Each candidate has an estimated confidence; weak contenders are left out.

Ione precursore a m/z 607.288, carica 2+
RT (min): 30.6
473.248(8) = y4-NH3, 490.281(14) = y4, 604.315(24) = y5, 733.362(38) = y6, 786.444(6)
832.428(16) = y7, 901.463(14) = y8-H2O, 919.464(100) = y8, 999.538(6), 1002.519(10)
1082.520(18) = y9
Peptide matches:
  MYSVENPAFR	99%
Share of listed intensity explained: 91%
Precursor neutral mass: 1212.561 Da
Termini: one end was not made by the enzyme

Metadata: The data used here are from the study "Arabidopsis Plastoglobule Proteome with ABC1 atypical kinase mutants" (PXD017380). Sample from Arabidopsis thaliana. The sample: strain: Col-0; time: 2.5 weeks growth; medium: soil, 16 hour photoperiod. Digestion: trypsin. The instrument used was Q Exactive.